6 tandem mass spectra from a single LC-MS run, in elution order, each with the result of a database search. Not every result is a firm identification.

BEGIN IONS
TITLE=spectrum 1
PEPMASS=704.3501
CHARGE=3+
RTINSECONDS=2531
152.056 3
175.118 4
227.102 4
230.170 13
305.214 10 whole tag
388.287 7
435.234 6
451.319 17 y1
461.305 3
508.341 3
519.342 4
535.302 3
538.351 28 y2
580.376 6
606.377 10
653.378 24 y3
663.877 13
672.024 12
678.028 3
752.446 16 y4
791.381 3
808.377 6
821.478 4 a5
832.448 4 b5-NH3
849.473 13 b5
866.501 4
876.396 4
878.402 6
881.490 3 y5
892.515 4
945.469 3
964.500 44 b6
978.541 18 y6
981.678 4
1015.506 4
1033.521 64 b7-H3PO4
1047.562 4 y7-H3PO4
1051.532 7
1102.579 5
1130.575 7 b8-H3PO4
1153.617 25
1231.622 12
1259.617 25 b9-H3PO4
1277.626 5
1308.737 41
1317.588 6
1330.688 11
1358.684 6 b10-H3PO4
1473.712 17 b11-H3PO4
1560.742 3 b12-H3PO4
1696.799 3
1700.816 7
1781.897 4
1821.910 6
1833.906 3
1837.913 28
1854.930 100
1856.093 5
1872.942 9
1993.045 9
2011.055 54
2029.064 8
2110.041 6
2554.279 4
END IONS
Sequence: [TMTpro]-RASTEDS[Phospho]PEVDSK[TMTpro] at M+2
Confidence in the match: 99%
Lower-ranked matches: none in contention
Share of listed intensity explained: 38%; Bonds covered: 8 of 12; Measured neutral mass: 2110.028 Da (M+2 peak); Residues whose order the peaks leave open: R1-E5

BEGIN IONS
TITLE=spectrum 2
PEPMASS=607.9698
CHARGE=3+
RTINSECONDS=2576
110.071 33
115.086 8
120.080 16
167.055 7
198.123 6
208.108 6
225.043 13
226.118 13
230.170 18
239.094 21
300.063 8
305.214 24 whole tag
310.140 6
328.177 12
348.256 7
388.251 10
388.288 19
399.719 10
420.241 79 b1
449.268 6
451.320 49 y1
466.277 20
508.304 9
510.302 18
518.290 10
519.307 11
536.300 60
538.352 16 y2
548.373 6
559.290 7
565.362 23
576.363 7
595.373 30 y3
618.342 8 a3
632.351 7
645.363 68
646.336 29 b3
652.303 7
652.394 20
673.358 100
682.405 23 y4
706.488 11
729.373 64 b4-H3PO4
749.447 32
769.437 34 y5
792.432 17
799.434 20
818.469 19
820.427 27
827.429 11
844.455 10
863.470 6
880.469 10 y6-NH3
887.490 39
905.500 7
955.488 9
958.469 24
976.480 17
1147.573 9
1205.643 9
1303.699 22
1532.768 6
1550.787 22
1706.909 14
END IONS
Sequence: [TMTpro]-DPET[Phospho]PQSSGSK[TMTpro] at M+1
Confidence in the match: 99%
Lower-ranked matches: none in contention
Share of listed intensity explained: 28%; Bonds covered: 7 of 10; Measured neutral mass: 1820.888 Da (M+1 peak); Residues whose order the peaks leave open: P2-E3, T4-Q6

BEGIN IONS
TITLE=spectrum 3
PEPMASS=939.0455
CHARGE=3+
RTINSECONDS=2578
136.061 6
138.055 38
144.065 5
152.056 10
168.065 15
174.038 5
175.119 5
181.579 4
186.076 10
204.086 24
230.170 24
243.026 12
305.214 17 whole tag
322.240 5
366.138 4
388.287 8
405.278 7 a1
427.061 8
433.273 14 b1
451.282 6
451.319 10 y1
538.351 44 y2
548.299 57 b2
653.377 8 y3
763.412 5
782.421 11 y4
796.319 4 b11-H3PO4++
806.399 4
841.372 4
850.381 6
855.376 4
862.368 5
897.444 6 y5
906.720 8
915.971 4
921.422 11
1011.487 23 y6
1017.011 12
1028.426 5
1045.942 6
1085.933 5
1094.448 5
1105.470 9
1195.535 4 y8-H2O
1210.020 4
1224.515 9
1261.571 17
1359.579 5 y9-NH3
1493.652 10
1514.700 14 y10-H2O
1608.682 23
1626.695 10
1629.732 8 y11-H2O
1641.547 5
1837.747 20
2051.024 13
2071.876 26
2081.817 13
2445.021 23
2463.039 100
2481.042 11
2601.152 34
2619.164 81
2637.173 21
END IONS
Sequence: [TMTpro]-QN[Deamidated]GS[Phospho]NDS[Phospho]DRYSDNDEDSK[TMTpro]
Confidence in the match: 80%
Lower-ranked matches: none in contention
Measured neutral mass: 2814.115 Da

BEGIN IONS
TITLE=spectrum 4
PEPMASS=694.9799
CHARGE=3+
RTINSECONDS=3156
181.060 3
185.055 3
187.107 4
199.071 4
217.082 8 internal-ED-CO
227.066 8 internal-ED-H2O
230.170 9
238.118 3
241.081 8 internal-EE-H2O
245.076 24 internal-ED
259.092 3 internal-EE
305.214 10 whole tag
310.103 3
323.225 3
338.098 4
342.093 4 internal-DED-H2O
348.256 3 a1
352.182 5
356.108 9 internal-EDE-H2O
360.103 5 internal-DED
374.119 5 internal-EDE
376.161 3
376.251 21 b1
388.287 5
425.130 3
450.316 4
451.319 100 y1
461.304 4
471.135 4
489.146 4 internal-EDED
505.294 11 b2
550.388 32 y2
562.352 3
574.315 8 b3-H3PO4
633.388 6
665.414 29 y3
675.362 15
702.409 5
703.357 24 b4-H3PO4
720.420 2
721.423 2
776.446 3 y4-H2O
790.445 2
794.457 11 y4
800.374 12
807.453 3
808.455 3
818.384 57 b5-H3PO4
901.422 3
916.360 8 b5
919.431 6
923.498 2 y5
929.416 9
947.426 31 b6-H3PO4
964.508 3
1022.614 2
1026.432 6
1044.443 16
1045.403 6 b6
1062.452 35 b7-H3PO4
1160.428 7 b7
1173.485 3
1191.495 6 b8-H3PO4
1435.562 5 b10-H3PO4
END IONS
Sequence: [TMTpro]-AES[Phospho]EDEDEEDVK[TMTpro]
Confidence in the match: 99%
Lower-ranked matches: none in contention
Share of listed intensity explained: 75%; Bonds covered: 9 of 11; Measured neutral mass: 2081.918 Da; Residues whose order the peaks leave open: S3-D5

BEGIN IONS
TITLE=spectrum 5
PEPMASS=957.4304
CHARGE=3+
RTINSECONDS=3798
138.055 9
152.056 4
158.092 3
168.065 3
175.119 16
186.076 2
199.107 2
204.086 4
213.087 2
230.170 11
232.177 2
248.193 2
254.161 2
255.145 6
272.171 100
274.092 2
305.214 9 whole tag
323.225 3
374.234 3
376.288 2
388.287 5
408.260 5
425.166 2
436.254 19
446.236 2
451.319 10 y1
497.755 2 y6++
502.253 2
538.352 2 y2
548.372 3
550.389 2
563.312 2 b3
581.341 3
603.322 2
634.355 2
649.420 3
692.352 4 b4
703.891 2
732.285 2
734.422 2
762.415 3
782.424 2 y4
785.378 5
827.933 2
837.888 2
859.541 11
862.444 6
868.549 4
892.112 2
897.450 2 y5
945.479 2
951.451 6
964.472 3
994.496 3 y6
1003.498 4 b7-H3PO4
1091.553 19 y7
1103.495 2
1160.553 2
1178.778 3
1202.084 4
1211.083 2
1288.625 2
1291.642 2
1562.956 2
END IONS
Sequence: [TMTpro]-GNSELS[Phospho]EAENM[Oxidation]DTPPDDESK[TMTpro] at M+1
Confidence in the match: 75%
Lower-ranked matches: [TMTpro]-GNSELSEAENM[Oxidation]DT[Phospho]PPDDESK[TMTpro] at M+1 (10%)
Measured neutral mass: 2869.269 Da (M+1 peak)

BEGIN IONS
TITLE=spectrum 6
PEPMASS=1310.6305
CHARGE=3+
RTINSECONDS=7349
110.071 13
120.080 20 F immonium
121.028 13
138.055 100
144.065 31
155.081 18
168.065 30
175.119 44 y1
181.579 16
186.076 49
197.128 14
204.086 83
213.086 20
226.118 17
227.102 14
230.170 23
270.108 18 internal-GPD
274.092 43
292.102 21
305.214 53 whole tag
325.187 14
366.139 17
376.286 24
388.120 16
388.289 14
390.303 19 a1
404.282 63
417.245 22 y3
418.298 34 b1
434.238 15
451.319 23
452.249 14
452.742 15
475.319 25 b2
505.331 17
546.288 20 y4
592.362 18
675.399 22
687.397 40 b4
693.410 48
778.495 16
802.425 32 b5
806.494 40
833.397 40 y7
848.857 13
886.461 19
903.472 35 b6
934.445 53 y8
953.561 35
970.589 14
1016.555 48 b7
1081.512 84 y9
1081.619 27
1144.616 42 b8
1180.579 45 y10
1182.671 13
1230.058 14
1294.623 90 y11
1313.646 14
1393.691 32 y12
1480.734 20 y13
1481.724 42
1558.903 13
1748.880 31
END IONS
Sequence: [TMTpro]-LGPDDTLQGQELS[Phospho]TEPDGPLSVNVFTSAEELER at M+2
Confidence in the match: 55%
Lower-ranked matches: [TMTpro]-LGPDDTLQGQELST[Phospho]EPDGPLSVNVFTSAEELER at M+2 (25%); [TMTpro]-LGPDDTLQGQELSTEPDGPLS[Phospho]VNVFTSAEELER at M+2 (15%)
Measured neutral mass: 3928.870 Da (M+2 peak)

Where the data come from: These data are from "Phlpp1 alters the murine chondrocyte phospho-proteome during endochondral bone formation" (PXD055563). Sample organism: Mus musculus. Cell lysis in SDS/TEAB, S-trap trypsin digestion, TMTpro labelling, basic pH fractionation into 12 concatenated fractions; part analysed as total proteome, rest Fe-NTA phosphopeptide enriched; nanoLC C18 120 min gradient, Orbitrap Eclipse DDA. The sample: material: chondrocytes; extract: phosphopeptide enriched (Fe-NTA); fraction: 11. Peptides were generated by digestion with trypsin.